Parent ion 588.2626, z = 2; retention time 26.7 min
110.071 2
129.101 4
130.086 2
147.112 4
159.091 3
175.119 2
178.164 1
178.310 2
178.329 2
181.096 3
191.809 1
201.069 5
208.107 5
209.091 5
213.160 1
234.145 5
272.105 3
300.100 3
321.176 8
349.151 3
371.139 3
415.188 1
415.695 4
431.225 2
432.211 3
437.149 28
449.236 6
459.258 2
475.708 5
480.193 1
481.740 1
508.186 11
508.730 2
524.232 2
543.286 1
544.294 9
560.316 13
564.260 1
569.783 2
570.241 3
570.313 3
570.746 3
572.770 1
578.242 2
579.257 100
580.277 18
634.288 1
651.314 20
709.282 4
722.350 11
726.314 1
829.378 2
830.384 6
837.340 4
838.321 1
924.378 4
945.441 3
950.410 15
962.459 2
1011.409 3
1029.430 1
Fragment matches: y1 (147.112), y2 (234.145), y3 (321.176), y4 (449.236), y5 (580.277), y6 (651.314), y7 (722.350), y8 (950.410), y8^2 (475.708), y9^2 (524.232), y1-H2O (129.101), y1-NH3 (130.086), y4-H2O (431.225), y4-NH3 (432.211), y6-NH3 (634.288), b2-H2O (208.107), b2-NH3 (209.091), b3-NH3 (437.149), b4-NH3 (508.186), b5-H2O (578.242), b6-H2O (709.282), b7-H2O (837.340), b7-NH3 (838.321), b8-H2O (924.378), b9-H2O (1011.409), parent-H2O^2 (579.257), C(nem)A-CO internal (272.105), C(nem)A internal (300.100), C(nem)AA internal (371.139)
Peptide candidates:
  QPC(nem)AAMQSSK - very high
Modified residues: N-ethylmaleimide on C3; Elemental formula: C47H78N14O17S2; Theoretical neutral mass: 1174.5111 Da; Intensity explained: 77%; Backbone bonds with an ion: 9 of 9; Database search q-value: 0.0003; Precursor neutral mass: 1174.511 Da

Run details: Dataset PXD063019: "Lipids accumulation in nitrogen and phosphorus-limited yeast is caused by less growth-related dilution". Organisms in this study: Yarrowia lipolytica and Rhodotorula toruloides. Sample details: strain: IFO0880; material: cells; method: label-free data-dependent acquisition, Orbitrap Fusion Lumos. Peptides were produced with trypsin as the protease. Frag. method: HCD.